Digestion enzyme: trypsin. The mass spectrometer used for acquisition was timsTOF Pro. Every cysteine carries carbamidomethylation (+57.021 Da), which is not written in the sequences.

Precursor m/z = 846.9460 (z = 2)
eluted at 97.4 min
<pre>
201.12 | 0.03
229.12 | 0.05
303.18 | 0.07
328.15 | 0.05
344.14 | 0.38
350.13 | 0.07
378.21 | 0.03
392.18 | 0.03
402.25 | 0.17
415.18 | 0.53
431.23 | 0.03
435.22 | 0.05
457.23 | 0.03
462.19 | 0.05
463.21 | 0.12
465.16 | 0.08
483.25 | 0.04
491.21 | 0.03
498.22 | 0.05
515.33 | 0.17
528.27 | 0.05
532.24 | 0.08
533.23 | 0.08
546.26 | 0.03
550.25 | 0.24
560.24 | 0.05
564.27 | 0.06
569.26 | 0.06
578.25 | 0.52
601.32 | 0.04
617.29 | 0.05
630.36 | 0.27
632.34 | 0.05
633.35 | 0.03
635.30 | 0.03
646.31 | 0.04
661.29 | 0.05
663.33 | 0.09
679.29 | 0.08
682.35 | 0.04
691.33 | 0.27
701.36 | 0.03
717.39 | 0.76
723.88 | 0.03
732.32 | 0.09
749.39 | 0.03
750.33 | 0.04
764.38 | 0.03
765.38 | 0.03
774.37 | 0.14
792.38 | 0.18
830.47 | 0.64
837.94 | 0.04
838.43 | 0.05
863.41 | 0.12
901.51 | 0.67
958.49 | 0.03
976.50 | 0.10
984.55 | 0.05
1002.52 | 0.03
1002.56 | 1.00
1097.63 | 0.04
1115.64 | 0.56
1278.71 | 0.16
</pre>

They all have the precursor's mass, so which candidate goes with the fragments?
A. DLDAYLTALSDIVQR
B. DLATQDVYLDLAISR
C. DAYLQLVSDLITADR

Candidate A: DLDAYLTALSDIVQR.

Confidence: firm, 99%
Assignments: {"a2": 201.12, "b2": 229.12, "y2": 303.18, "b3": 344.14, "DAY internal": 350.13, "YLT internal": 378.21, "y3": 402.25, "b4": 415.18, "y4": 515.33, "a5": 550.25, "b5-H2O": 560.24, "b5": 578.25, "y5": 630.36, "a6": 663.33, "b6": 691.33, "y6": 717.39, "y13-H2O(2+)": 723.88, "a7": 764.38, "b7-H2O": 774.37, "b7": 792.38, "y7": 830.47, "p-H2O(2+)": 837.94, "p-NH3(2+)": 838.43, "b8": 863.41, "y8": 901.51, "b9-H2O": 958.49, "b9": 976.50, "y9-H2O": 984.55, "y9": 1002.56, "y10-H2O": 1097.63, "y10": 1115.64, "y11": 1278.71}